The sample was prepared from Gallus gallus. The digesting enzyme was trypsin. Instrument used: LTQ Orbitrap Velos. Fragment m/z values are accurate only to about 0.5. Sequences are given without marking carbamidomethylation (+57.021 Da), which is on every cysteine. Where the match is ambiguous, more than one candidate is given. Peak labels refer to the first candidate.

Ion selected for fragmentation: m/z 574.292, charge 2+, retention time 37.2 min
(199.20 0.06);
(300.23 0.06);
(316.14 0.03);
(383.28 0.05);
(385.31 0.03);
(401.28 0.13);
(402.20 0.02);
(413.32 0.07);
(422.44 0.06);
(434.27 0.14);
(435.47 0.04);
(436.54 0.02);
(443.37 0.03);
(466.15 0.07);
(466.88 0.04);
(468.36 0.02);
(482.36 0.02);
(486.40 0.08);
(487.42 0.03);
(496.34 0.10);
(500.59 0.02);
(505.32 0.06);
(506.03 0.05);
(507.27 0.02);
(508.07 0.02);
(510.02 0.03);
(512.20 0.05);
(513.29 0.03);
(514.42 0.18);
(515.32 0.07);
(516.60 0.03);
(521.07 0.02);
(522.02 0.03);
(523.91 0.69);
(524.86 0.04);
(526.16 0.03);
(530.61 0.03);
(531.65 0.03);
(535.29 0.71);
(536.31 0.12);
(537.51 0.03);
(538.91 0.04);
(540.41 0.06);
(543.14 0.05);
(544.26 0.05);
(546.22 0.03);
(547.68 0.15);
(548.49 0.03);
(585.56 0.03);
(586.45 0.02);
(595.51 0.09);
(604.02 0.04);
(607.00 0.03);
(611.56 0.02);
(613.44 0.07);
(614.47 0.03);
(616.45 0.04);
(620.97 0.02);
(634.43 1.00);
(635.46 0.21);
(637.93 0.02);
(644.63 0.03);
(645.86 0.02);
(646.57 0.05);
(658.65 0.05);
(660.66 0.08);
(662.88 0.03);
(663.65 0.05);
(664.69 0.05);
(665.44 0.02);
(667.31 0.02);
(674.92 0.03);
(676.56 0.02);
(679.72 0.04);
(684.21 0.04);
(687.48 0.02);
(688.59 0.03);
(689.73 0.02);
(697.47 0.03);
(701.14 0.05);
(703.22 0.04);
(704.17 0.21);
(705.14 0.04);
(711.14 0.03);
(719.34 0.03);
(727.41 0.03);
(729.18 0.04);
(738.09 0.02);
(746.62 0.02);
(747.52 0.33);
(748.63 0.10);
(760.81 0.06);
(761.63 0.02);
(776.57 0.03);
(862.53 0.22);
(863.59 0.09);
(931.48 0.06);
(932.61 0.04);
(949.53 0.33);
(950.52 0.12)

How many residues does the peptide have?
The peptide is 10 residues long.

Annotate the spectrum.
y(3) +CVR	434.27
y(4) +T	535.29
y(5) +V	634.43
y(6) +I	747.52
y(7) +D	862.53
y(8) +S	949.53
y(9)^2+ +P	523.91
b(2) +TP	199.20
b(4) +SD	401.28
b(5) +I	514.42
b(6) +V	613.44
y(5)-H2O	616.45
b(4)-H2O	383.28
b(5)-H2O	496.34
b(6)-H2O	595.51
b(4) isotope	402.20
y(3) isotope	435.47
b(5) isotope	515.32
y(4) isotope	536.31
b(6) isotope	614.47
y(5) isotope	635.46
y(6) isotope	748.63
y(7) isotope	863.59
y(8) isotope	950.52

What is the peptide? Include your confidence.
TPSDIVTCVR
Est. probability: 0.99

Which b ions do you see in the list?
b2, b4, b5 and b6.

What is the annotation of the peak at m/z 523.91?
The peak at m/z 523.91 belongs to y(9)^2+, i.e. the last 9 residues (PSDIVTCVR), charge 2+.

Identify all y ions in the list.
y3, y4, y5, y6, y7, y8 and y9.